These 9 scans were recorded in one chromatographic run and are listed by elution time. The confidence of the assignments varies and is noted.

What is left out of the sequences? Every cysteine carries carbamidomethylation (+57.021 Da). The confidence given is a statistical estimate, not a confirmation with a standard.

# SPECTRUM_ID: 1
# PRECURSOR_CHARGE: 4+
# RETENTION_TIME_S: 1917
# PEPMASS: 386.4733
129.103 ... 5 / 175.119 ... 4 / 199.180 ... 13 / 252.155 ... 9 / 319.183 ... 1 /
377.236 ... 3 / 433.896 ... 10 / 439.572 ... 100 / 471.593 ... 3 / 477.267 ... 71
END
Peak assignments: none made
Best candidate: no reliable match

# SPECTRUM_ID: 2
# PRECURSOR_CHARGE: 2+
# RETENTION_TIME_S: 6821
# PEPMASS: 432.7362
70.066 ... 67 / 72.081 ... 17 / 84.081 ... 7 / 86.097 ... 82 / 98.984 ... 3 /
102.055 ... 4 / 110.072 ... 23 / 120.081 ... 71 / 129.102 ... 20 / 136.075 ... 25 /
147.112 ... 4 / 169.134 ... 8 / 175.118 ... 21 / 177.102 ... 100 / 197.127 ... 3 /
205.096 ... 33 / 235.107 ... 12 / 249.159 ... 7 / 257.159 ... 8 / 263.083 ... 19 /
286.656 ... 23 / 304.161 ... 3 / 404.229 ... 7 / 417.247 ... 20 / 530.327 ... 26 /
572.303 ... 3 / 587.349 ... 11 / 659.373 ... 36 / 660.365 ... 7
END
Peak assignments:
ion	m/z
y1 +R	175.118
y2 +E	304.161
y3 +I	417.247
y4 +I	530.327
y5 +E	659.373
b2 +GF	205.096
a2	177.102
imm(L/I)	86.097
imm(E)	102.055
imm(F)	120.081
Best candidate: GFEIIER with an M+1 precursor (confident)
Modifications: none; Theoretical neutral mass: 862.4549 Da

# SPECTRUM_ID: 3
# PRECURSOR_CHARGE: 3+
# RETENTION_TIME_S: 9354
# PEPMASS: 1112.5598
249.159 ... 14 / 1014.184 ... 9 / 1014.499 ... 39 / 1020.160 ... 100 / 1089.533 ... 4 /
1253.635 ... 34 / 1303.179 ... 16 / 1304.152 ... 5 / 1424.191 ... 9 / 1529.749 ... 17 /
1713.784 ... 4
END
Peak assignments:
ion	m/z
y19++	1089.533
y22++ +TNL	1253.635
y23++ +V	1303.179
y26++ +GNA	1424.191
y28++ +PN	1529.749
a2	249.159
Best candidate: YLPNGNAVTNLSLATSEQWTDKQSGQKVER with an M+1 precursor (tentative)

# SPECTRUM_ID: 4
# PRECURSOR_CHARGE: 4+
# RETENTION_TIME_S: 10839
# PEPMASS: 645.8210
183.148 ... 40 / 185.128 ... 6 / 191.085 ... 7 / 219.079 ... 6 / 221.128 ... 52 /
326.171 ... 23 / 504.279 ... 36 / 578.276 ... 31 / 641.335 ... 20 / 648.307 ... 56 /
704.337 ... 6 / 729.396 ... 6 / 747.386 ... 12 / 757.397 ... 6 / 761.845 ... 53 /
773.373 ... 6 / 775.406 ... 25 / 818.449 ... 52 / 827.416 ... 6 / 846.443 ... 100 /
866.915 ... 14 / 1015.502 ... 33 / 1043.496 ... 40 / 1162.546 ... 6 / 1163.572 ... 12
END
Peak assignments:
ion	m/z
y4	504.279
y5 +H	641.335
y6 +W	827.416
y8 +ST	1015.502
y9 +F	1162.546
y12++ +SSA	704.337
y13++ +D	761.845
y15++ +PI	866.915
y15+++	578.276
b7	775.406
b8 +A	846.443
b7-H2O	757.397
a8	818.449
internal AL	185.128
internal PID	326.171
Best candidate: AFREALSAPIDSSAFSTWHELSR with an M+2 precursor (fairly confident)
Modifications: none; Theoretical neutral mass: 2577.2612 Da; Organism: Pseudomonas putida

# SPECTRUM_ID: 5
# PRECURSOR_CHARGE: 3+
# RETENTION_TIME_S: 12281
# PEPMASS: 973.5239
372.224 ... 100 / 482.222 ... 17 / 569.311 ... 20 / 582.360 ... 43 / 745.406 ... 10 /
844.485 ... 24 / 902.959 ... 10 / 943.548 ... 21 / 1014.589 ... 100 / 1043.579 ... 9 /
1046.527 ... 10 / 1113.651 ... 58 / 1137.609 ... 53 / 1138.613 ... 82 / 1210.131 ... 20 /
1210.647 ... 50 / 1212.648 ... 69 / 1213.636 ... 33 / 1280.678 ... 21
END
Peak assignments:
ion	m/z
y8	844.485
y9 +V	943.548
y10 +A	1014.589
y11 +V	1113.651
b11	1212.648
b16++	902.959
Best candidate: ISLGIKQLEDDPFSNFVAVNDKGAIVK with an M+1 precursor (tentative); or ISLGIKQLEDDPFSN[Deamidated]FVAVNDKGAIVK (doubtful)
The 1 Da shift has two readings: isotope or deamidation.

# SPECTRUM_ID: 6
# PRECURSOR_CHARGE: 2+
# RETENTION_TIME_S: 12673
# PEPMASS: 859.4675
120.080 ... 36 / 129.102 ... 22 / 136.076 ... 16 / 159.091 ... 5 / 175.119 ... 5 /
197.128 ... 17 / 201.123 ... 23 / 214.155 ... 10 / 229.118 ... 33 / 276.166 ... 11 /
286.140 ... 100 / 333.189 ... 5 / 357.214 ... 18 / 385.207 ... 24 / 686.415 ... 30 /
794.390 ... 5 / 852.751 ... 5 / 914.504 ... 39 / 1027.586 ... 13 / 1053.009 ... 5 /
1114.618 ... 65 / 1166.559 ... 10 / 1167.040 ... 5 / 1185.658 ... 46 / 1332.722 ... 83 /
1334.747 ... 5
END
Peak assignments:
ion	m/z
y1 +R	175.119
y2 +T	276.166
y6	686.415
y8 +NN	914.504
y9 +L	1027.586
y10 +S	1114.618
y11 +A	1185.658
y12 +F	1332.722
b2 +DL	229.118
b3 +G	286.140
b4 +V	385.207
a2	201.123
a4	357.214
imm(F)	120.080
Best candidate: DLGVFASLNNPLTVTR with an M+1 precursor (fairly confident)
Modifications: none; Theoretical neutral mass: 1715.9206 Da

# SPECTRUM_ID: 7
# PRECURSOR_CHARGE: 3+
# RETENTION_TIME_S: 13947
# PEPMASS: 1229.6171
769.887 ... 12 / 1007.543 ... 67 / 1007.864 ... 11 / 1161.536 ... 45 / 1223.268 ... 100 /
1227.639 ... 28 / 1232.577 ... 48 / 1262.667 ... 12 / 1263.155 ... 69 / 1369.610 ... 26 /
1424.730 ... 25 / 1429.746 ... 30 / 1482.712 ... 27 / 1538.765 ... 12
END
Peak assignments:
ion	m/z
y10	1161.536
y11 +A	1232.577
y12 +H	1369.610
y13 +I	1482.712
b15++	769.887
b24++	1262.667
p-NH3+++	1223.268
Best candidate: VIRVPEEVGGPGANYVFLSSMIHAHADDLFQGMK with an M+2 precursor (tentative)

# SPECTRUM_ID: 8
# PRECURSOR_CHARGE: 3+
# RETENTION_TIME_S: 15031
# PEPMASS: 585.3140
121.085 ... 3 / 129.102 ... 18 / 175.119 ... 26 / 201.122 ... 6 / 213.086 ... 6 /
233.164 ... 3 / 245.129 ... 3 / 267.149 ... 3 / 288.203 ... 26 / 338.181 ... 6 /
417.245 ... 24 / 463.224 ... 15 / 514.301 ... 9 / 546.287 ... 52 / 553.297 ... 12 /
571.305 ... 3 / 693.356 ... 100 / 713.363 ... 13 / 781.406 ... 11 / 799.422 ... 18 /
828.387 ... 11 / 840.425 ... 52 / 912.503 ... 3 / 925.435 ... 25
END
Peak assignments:
ion	m/z
y1 +R	175.119
y2 +I	288.203
y3 +E	417.245
y4 +E	546.287
y5 +F	693.356
y6 +F	840.425
b5	571.305
b7 +VE	799.422
b8 +L	912.503
y5-H2O++	338.181
b5-H2O	553.297
b7-H2O	781.406
Best candidate: EAKELVELFFEEIR with an M+2 precursor (confident)
Modifications: none; Theoretical neutral mass: 1750.9142 Da; Organism: Pseudomonas putida

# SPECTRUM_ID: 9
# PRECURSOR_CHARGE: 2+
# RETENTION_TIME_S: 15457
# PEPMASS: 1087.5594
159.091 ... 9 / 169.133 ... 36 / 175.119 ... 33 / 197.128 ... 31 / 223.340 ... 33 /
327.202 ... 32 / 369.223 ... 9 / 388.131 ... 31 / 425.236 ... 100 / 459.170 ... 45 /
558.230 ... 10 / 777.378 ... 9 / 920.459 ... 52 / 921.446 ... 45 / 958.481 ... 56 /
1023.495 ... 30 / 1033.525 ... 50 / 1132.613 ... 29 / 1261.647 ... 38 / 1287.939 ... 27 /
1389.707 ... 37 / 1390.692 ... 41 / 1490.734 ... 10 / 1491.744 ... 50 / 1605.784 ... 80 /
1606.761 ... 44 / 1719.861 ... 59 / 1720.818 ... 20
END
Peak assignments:
ion	m/z
y1 +R	175.119
y8	920.459
y9 +L	1033.525
y10 +V	1132.613
y11 +E	1261.647
y13 +GA	1389.707
y14 +T	1490.734
y15 +D	1605.784
y14 iso1	1491.744
Best candidate: GTVPVLDTGAEVLGESLDIMR with an M+2 precursor (fairly confident)
Modifications: none; Theoretical neutral mass: 2171.1144 Da; Organism: Pseudomonas putida

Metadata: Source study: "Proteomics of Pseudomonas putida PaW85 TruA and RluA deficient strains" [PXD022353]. The sample originates from Pseudomonas putida KT2440. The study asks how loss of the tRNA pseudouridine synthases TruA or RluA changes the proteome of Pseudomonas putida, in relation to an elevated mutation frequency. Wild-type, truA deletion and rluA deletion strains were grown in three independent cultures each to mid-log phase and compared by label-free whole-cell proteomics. Sample conditions: strain: PaW85 (KT2440 isogenic); material: whole cells; genotype: wild type; medium: M9 glucose + casamino acids; time: mid-log phase. The protein sample was treated with trypsin for digestion. Source instrument: LTQ Orbitrap XL.